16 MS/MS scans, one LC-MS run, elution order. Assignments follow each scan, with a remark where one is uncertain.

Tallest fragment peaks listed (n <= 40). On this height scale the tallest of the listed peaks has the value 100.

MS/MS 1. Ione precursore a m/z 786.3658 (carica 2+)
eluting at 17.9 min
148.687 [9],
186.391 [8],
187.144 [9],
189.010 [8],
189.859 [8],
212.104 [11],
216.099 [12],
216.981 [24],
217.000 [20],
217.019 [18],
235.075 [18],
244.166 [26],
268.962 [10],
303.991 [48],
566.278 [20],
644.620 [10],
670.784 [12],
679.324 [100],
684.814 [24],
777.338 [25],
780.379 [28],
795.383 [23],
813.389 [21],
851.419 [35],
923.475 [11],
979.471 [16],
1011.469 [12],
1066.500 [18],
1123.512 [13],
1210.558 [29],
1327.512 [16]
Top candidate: TLM(+15.99)SGSQATPSSSSSK
How sure: 90%
Modified residues: oxidation on M3; Elemental formula: C61H106N18O28S; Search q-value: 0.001
Annotation: 187.144 is a2, 216.099 is internal SQ, 235.075 is internal M(+15.99)S, 670.784 is y14-NH3++, 679.324 is y7, 780.379 is y8, 851.419 is y9, 979.471 is y10, 1066.500 is y11, 1123.512 is y12, 1210.558 is y13

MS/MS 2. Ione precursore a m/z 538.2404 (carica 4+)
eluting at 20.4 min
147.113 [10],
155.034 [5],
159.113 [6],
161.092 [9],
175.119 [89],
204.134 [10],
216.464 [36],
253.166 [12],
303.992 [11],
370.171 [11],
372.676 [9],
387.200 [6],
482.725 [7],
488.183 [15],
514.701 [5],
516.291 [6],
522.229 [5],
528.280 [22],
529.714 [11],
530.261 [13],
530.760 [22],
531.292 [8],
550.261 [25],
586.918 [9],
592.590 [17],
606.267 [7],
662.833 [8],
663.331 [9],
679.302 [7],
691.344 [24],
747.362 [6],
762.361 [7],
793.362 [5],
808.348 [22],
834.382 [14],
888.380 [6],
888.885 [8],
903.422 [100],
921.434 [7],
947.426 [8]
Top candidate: TSSVPNHSEPDHDTDAGVER
How sure: 90%
Modified residues: none; Elemental formula: C86H132N28O37; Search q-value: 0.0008
Annotation: 161.092 is a2, 175.119 is y1, 522.229 is y14+++, 531.292 is y5, 592.590 is y16+++, 606.267 is y11++, 747.362 is y7, 888.380 is y16++, 888.885 is y16++ isotope

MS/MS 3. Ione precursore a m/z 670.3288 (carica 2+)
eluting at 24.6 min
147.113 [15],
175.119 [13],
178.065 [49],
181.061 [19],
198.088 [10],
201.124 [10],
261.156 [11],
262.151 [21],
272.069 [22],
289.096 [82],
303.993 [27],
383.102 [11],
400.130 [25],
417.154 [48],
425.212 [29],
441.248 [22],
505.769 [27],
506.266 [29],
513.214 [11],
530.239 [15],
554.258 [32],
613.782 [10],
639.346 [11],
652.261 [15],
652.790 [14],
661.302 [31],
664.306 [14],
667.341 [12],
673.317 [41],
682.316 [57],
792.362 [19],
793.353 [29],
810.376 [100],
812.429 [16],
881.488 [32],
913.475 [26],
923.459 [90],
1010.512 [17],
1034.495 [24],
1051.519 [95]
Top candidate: LSESLHPADENK
How sure: 99%
Modified residues: none; Elemental formula: C56H90N16O22; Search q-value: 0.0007
Annotation: 147.113 is y1, 201.124 is b2, 261.156 is y2, 613.782 is y11++, 639.346 is a6, 667.341 is b6, 673.317 is y6, 792.362 is y7-H2O, 793.353 is y7-NH3, 810.376 is y7, 923.459 is y8
Another precursor seems to contribute: C(+57.02)QQLQQEYSR, 2+, precursor 670.31. Ions: 175.119 is y1, 262.151 is y2, 289.096 is b2, 417.154 is b3, 425.212 is y3, 530.239 is b4, 554.258 is y4, 682.316 is y5, 1051.519 is y8

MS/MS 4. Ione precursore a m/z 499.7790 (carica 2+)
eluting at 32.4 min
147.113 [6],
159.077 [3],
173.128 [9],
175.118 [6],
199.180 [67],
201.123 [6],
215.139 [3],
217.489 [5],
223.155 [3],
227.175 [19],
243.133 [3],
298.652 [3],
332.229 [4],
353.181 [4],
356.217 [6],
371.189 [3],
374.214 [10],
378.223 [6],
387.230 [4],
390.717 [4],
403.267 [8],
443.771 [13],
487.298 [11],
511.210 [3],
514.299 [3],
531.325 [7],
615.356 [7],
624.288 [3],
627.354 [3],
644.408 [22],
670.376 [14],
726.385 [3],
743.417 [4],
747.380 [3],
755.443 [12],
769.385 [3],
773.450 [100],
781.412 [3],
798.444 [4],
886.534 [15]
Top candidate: SLQPPVTEK
How sure: 90%
Modified residues: none; Elemental formula: C44H75N11O15; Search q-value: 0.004
Annotation: 147.113 is y1, 173.128 is a2, 201.123 is b2, 390.717 is y7-H2O++, 670.376 is y6, 781.412 is y7-NH3, 798.444 is y7
Another precursor seems to contribute: LIELQAGKK, 2+, precursor 500.31. Ions: 227.175 is b2, 332.229 is y3, 356.217 is b3, 403.267 is y4, 531.325 is y5, 644.408 is y6, 773.450 is y7, 886.534 is y8

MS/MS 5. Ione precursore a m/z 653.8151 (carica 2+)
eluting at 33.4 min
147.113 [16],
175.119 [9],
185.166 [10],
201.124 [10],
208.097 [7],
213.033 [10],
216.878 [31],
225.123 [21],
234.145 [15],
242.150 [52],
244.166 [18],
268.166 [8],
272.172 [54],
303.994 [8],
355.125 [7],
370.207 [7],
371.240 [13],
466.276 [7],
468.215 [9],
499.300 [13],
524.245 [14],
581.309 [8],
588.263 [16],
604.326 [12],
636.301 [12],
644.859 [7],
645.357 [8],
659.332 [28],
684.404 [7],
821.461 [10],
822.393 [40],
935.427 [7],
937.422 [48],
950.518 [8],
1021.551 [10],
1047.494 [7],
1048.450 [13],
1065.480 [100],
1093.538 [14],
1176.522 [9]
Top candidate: LQQDYC(+57.02)QVPR
How sure: 99%
Modified residues: carbamidomethylation on C6; Elemental formula: C55H87N17O18S; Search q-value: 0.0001
Annotation: 175.119 is y1, 225.123 is b2-NH3, 242.150 is b2, 272.172 is y2, 370.207 is b3, 371.240 is y3, 499.300 is y4, 588.263 is y9-H2O++, 659.332 is y5, 822.393 is y6, 937.422 is y7, 1048.450 is y8-NH3, 1065.480 is y8, 1176.522 is y9-NH3

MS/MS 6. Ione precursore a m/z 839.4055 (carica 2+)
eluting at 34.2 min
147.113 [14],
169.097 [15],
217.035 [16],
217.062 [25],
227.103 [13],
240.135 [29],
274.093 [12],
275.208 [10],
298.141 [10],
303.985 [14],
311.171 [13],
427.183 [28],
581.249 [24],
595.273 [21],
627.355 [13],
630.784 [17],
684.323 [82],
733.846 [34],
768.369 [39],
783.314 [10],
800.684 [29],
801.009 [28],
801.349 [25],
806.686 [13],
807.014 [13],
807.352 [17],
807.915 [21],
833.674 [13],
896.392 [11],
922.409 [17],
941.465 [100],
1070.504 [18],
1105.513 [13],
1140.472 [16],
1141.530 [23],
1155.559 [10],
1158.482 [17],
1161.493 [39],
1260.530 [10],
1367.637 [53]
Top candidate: AAPAPEAEPGC(+57.02)PVAAGGR
How sure: 90%
Modified residues: carbamidomethylation on C11; Elemental formula: C70H112N22O24S; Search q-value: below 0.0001
Annotation: 240.135 is b3, 298.141 is internal APE, 311.171 is b4, 427.183 is internal PEAE, 595.273 is internal PAPEAE, 627.355 is y7, 684.323 is y14++, 768.369 is y16++, 941.465 is y10, 1070.504 is y11, 1141.530 is y12, 1367.637 is y14

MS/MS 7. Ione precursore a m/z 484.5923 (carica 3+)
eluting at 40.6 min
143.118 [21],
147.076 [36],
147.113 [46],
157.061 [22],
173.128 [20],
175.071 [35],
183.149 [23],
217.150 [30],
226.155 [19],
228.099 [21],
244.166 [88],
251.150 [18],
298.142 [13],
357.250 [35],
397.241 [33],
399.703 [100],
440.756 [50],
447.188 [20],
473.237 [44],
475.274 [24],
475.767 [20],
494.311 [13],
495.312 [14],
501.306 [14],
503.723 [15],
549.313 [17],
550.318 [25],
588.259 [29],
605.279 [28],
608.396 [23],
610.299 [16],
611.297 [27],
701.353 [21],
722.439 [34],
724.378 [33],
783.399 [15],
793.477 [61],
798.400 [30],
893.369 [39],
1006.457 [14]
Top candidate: TSEHIVFHGPISK
How sure: 85%
Alternatives: something unlisted 15%
Modified residues: none; Elemental formula: C66H102N18O19; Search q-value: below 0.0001
Annotation: 147.113 is y1, 228.099 is b4++, 501.306 is y5

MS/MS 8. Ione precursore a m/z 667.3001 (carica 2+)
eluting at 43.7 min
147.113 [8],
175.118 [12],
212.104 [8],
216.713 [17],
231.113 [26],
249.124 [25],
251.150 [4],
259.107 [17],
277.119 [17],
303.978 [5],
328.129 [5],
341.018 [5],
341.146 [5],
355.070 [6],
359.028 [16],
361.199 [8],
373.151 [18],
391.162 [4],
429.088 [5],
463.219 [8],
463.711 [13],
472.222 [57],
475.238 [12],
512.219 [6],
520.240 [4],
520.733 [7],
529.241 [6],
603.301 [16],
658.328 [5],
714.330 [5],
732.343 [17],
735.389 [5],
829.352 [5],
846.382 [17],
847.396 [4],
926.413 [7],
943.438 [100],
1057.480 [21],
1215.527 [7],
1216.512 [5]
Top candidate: EFNPNEQNWR
How sure: 99%
Modified residues: none; Elemental formula: C58H80N18O19; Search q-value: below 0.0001
Annotation: 175.118 is y1, 212.104 is internal NP, 249.124 is a2, 259.107 is b2-H2O, 277.119 is b2, 341.146 is internal PNE, 361.199 is y2, 373.151 is b3-H2O, 391.162 is b3, 463.219 is y7-H2O++, 463.711 is y7-NH3++, 472.222 is y7++, 475.238 is y3, 520.240 is y8-H2O++, 520.733 is y8-NH3++, 529.241 is y8++, 603.301 is y4, 714.330 is y5-H2O, 732.343 is y5, 829.352 is y6-NH3, 846.382 is y6, 926.413 is y7-NH3, 943.438 is y7, 1057.480 is y8

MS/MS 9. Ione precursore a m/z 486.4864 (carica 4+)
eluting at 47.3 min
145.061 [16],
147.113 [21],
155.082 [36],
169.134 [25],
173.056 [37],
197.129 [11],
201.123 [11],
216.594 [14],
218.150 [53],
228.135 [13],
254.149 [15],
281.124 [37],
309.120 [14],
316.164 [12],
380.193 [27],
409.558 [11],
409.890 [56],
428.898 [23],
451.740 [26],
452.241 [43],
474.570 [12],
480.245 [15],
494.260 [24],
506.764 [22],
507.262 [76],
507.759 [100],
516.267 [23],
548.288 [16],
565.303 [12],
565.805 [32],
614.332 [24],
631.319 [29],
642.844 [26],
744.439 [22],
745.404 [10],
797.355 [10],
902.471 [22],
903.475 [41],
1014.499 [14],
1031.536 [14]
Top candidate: GHPC(+57.02)FLAEEGTLGGVWGR
How sure: 60%
Alternatives: something unlisted 40%
Annotation: 316.164 is y6++, 451.740 is y9++, 507.262 is y10-H2O++, 507.759 is y10-NH3++, 516.267 is y10++, 631.319 is y6, 902.471 is y9, 1014.499 is y10-NH3

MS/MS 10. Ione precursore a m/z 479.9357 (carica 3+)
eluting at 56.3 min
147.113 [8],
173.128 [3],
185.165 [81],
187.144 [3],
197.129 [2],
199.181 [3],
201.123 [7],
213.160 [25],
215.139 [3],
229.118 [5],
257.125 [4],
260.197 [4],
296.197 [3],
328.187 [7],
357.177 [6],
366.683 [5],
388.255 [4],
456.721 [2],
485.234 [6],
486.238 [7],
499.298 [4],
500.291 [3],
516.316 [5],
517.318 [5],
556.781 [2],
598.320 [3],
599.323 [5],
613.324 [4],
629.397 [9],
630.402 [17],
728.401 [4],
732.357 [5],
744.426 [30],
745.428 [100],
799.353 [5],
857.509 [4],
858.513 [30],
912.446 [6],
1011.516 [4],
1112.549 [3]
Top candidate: IVITVIEEHEQK
How sure: 99%
Modified residues: none; Elemental formula: C64H108N16O21; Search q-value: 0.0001
Annotation: 147.113 is y1, 185.165 is a2, 213.160 is b2, 456.721 is y7++, 556.781 is y9++, 613.324 is y10++, 799.353 is y6, 912.446 is y7, 1011.516 is y8, 1112.549 is y9
Another precursor seems to contribute: VLDLQQIK, 2+, precursor 478.79. Ions: 260.197 is y2, 328.187 is b3, 388.255 is y3, 516.316 is y4, 629.397 is y5, 744.426 is y6, 857.509 is y7

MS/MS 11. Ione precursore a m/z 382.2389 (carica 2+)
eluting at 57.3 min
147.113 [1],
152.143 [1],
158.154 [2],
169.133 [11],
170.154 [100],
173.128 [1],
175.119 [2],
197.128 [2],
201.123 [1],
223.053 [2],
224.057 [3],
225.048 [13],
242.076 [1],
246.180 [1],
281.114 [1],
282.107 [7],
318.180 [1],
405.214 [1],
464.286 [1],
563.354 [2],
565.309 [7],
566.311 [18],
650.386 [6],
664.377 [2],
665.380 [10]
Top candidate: ISVFAVK
How sure: 90%
Modified residues: none; Elemental formula: C37H62N8O9; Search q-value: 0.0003
Annotation: 147.113 is y1, 173.128 is a2, 201.123 is b2, 246.180 is y2, 464.286 is y4, 563.354 is y5, 650.386 is y6

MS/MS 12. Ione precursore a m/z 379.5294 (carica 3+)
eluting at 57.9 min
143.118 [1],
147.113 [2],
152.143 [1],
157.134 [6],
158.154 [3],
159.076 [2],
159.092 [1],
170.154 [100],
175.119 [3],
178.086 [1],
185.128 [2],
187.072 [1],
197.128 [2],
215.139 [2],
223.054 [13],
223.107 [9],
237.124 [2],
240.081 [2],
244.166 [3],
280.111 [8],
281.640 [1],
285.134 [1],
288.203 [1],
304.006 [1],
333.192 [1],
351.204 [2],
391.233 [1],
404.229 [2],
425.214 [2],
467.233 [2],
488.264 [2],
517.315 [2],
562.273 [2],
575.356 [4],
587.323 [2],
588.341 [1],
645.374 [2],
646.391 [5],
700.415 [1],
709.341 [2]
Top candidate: SYDALVHFGK
How sure: 90%
Modified residues: none; Elemental formula: C53H77N13O15; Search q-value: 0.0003
Annotation: 147.113 is y1, 223.107 is a2, 333.192 is y3-H2O, 351.204 is y3, 467.233 is b8++, 488.264 is y4, 587.323 is y5, 700.415 is y6

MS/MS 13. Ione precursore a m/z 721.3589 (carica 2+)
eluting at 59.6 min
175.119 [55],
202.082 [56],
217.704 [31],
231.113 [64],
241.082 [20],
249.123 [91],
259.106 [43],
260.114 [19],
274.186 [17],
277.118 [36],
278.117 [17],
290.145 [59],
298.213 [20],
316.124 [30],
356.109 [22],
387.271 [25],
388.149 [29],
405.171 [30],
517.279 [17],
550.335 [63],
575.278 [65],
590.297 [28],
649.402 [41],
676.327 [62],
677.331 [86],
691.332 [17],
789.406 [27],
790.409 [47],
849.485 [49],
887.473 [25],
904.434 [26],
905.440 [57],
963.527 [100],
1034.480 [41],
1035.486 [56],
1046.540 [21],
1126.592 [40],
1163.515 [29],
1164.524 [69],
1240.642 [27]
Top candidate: SNNYNEAVYLVR
How sure: 99%
Modified residues: none; Elemental formula: C63H96N18O21; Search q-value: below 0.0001
Annotation: 175.119 is y1, 202.082 is b2, 274.186 is y2, 316.124 is b3, 387.271 is y3, 550.335 is y4, 649.402 is y5, 849.485 is y7, 963.527 is y8, 1126.592 is y9, 1240.642 is y10
Another precursor seems to contribute: EFEEDLTGIDDR, 2+, precursor 719.82. Ions: 277.118 is b2, 290.145 is y2, 405.171 is y3, 575.278 is y5, 676.327 is y6, 789.406 is y7, 904.434 is y8

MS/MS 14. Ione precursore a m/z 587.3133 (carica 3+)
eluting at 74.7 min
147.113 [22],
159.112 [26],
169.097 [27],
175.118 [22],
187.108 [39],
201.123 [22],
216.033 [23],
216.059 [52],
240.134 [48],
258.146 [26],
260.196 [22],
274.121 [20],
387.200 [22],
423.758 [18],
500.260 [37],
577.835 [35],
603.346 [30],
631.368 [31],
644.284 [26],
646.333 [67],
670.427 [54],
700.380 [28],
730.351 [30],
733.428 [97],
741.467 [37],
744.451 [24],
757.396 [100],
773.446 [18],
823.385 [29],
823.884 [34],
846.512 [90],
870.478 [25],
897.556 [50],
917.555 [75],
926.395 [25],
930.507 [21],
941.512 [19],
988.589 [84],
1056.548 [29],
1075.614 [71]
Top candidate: RFQVDPSGEIIELEK
How sure: 90%
Modified residues: none; Elemental formula: C78H126N20O26; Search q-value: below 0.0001
Annotation: 147.113 is y1, 258.146 is y2-H2O, 631.368 is y5, 646.333 is b5, 744.451 is y6, 930.507 is y8
Another precursor seems to contribute: IC(+57.02)DQWDALGSLTHSR, 3+, precursor 586.95. Ions: 175.118 is y1, 274.121 is b2, 500.260 is y4, 757.396 is y7, 870.478 is y8, 941.512 is y9, 1056.548 is y10

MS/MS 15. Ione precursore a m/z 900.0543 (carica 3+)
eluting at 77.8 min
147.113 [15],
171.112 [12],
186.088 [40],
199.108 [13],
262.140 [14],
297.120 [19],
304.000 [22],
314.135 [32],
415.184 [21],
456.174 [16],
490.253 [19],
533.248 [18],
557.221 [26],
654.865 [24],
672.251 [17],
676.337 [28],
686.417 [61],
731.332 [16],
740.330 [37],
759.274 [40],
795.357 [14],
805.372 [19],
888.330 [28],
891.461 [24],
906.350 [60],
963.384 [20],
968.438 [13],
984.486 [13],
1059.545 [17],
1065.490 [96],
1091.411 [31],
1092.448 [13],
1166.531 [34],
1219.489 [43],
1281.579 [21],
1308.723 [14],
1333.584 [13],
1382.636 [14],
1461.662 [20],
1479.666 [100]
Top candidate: DPGGETDSFGQQPTDTPYEWDLDK
How sure: 98%
Modified residues: none; Elemental formula: C117H164N28O46; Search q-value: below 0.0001
Annotation: 147.113 is y1, 171.112 is internal PT-CO, 186.088 is internal GQ, 199.108 is internal PT, 262.140 is y2, 314.135 is internal PTD, 415.184 is internal PTDT, 456.174 is b5, 490.253 is y4, 533.248 is y8++, 557.221 is b6, 672.251 is b7, 676.337 is y5, 731.332 is y12-H2O++, 740.330 is y12++, 759.274 is b8, 795.357 is y13-H2O++, 805.372 is y6, 888.330 is b9-H2O, 906.350 is b9, 963.384 is b10, 968.438 is y7, 1065.490 is y8, 1166.531 is y9, 1219.489 is b12, 1281.579 is y10, 1461.662 is y12-H2O, 1479.666 is y12

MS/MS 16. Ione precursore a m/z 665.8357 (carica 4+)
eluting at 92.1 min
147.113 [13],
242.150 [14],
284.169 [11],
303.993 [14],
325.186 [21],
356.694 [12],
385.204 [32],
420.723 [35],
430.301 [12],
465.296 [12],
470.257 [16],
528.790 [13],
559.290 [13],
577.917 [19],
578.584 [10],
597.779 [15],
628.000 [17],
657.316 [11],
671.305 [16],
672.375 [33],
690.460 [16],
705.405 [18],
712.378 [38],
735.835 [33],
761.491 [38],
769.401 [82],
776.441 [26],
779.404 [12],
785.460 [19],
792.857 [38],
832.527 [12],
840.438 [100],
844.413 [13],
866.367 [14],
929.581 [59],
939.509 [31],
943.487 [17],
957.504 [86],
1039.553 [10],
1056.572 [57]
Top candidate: IQYHEHVTEGFENM(+15.99)PAAFIGLLK
How sure: 99%
Modified residues: oxidation on M14; Elemental formula: C122H182N30O35S; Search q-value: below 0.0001
Annotation: 147.113 is y1, 242.150 is b2, 430.301 is y4, 465.296 is y9++, 577.917 is b14+++, 597.779 is b10++, 690.460 is y6, 735.835 is b12++, 761.491 is y7, 792.857 is b13++, 832.527 is y8, 866.367 is b14++, 929.581 is y9
Another precursor seems to contribute: IPNIYAIGDVVAGPM(+15.99)LAHK, 3+, precursor 665.70. Ions: 284.169 is y2, 325.186 is b3, 672.375 is b6, 712.378 is y6, 769.401 is y7, 785.460 is b7, 840.438 is y8, 939.509 is y9, 957.504 is b9, 1056.572 is b10

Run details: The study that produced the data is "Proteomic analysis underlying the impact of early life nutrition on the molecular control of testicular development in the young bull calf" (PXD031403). Sampled organism(s): Bos taurus. Sample details: material: testes parenchyma. The peptides result from digestion with trypsin. MS2 spectra: HCD, acquired on Q Exactive.